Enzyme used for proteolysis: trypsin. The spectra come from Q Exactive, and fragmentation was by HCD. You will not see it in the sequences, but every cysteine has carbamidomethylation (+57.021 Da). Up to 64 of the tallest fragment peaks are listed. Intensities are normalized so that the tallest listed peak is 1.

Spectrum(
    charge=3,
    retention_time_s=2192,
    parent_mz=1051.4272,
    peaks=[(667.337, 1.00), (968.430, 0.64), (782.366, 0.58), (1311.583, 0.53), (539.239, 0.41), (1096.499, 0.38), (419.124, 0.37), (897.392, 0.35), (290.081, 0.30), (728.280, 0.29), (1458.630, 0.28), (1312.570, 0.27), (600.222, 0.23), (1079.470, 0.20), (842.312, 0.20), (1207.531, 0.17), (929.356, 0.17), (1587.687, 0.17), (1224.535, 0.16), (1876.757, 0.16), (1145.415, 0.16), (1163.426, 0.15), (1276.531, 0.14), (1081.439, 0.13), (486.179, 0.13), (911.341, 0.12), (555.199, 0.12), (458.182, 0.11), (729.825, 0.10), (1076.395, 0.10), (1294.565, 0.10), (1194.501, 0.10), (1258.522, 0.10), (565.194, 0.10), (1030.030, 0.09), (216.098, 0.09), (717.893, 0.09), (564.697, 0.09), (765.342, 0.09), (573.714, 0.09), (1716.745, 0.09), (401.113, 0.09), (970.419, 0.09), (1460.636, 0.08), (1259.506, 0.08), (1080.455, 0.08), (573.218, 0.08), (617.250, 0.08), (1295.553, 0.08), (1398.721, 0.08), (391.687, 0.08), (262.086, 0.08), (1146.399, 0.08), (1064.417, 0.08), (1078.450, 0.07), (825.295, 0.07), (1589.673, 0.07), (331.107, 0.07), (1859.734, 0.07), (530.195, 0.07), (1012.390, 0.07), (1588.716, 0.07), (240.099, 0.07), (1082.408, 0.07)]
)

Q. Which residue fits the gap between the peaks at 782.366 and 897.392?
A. The difference is 115.026, which corresponds to aspartate (D), residue mass 115.027.

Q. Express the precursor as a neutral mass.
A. A neutral mass of 3151.260 Da follows from (m/z − 1.00728) × 3.

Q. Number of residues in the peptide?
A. 26 amino acid residues.

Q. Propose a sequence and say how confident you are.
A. STCHNQNSM[Oxidation]SICEEFSQQADDKGCFR
Probability: 99%

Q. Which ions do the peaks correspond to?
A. 216.098 is int(SQ) | 262.086 is int(TC) | 290.081 is int(CE) | 331.107 is b3-H2O | 391.687 is y6^2 | 401.113 is int(CEE-H2O) | 419.124 is int(CEE) | 458.182 is a4 | 486.179 is b4 | 530.195 is b9-NH3^2 | 539.239 is y4 | 573.218 is b10-H2O^2 | 600.222 is b5 | 667.337 is y5 | 728.280 is b6 | 729.825 is y12^2 | 765.342 is y6-NH3 | 782.366 is y6 | 825.295 is b7-NH3 | 842.312 is b7 | 897.392 is y7 | 911.341 is b8-H2O | 929.356 is b8 | 968.430 is y8 | 1012.390 is b9-CH4SO | 1076.395 is b9 | 1079.470 is y9-NH3 | 1096.499 is y9 | 1145.415 is b10-H2O | 1146.399 is b10-NH3 | 1163.426 is b10 | 1207.531 is y10-NH3 | 1224.535 is y10 | 1294.565 is y11-NH3 | 1311.583 is y11 | 1458.630 is y12 | 1587.687 is y13 | 1716.745 is y14 | 1859.734 is y15-NH3 | 1876.757 is y15

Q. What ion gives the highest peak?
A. m/z 667.337 is due to y5, that is, the last 5 residues (KGCFR), charge 1+.